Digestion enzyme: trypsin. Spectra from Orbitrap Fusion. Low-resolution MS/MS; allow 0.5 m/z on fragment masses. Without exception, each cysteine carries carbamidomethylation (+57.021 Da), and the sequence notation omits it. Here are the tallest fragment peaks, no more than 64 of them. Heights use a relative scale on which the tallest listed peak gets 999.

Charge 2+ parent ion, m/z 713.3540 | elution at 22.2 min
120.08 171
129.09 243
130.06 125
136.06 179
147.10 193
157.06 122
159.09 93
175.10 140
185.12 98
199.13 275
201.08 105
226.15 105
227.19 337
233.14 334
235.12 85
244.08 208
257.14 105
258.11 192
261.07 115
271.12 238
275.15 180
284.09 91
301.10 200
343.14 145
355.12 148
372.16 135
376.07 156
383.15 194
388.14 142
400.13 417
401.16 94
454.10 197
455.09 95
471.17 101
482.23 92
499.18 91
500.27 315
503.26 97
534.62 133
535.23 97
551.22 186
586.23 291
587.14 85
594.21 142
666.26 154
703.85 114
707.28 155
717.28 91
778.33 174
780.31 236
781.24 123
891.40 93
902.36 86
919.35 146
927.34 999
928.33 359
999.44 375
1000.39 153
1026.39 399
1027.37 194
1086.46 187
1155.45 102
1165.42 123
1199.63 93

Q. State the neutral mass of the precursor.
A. 1424.693 Da, obtained as 2 × (m/z − 1.00728).

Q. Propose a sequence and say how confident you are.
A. VGNEVFNDYLQK
P(correct): 99%

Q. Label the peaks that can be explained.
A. [(120.08, "F immonium"), (129.09, "a2 or y1-H2O"), (136.06, "Y immonium"), (147.10, "y1"), (157.06, "b2"), (257.14, "y2-H2O"), (258.11, "y2-NH3"), (271.12, "b3"), (275.15, "y2"), (372.16, "a4"), (383.15, "b4-NH3"), (388.14, "y3"), (400.13, "b4"), (401.16, "b4 isotope"), (471.17, "a5"), (482.23, "b5-NH3"), (499.18, "b5"), (551.22, "y4"), (666.26, "y5"), (780.31, "y6"), (781.24, "y6 isotope"), (927.34, "y7"), (928.33, "y7 isotope"), (1026.39, "y8"), (1027.37, "y8 isotope"), (1155.45, "y9")]

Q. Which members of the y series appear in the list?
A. y1, y2, y3, y4, y5, y6, y7, y8 and y9.

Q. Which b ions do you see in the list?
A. b2, b3, b4 and b5.

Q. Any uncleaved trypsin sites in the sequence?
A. No missed cleavages.

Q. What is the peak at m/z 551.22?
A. Identity of m/z 551.22: y4 - the last 4 residues (YLQK), charge 1+.